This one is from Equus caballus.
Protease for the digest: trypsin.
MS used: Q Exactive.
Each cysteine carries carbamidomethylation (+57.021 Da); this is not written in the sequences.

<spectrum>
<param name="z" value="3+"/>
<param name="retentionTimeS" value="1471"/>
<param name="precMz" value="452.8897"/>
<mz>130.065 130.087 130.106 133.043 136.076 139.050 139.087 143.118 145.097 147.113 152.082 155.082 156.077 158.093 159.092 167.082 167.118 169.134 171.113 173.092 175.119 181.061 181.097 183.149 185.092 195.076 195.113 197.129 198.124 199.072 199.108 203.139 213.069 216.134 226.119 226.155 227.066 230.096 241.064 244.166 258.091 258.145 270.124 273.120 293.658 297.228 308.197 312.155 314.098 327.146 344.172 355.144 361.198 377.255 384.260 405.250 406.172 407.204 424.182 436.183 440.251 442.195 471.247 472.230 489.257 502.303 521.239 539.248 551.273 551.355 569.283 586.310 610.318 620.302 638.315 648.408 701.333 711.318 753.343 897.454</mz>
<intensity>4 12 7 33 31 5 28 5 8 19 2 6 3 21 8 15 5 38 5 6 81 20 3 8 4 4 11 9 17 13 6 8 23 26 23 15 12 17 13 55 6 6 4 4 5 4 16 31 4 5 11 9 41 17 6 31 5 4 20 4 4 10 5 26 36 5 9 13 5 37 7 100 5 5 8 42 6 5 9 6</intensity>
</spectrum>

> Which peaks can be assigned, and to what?
175.119 [y1 +R] | 361.198 [y2 +W] | 489.257 [y3 +Q] | 586.310 [y4 +P] | 293.658 [y4 2+] | 701.333 [y5 +D] | 897.454 [y7 +PV] | 158.093 [y1-NH3] | 344.172 [y2-NH3] | 471.247 [y3-H2O] | 472.230 [y3-NH3] | 569.283 [y4-NH3] | 227.066 [b2-H2O] | 314.098 [b3-H2O] | 442.195 [b4-H2O] | 539.248 [b5-H2O] | 270.124 [b5-H2O 2+] | 638.315 [b6-H2O] | 753.343 [b7-H2O] | 312.155 [internal PVD] | 440.251 [internal KPVD] | 159.092 [W immonium]

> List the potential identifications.
EDSKPVDPQWR
Estimated confidence: 0.99

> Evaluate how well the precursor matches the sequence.
Calculated m/z: 452.8896; error: +0.2 ppm.

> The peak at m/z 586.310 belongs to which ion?
Ion: y4. m/z: 586.310. Corresponds to the last 4 residues (PQWR), charge 1+.

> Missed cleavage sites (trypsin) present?
No missed sites.

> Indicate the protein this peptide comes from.
Serpin family D member 1 (SERPIND1, F7BM31), residues 32 to 42.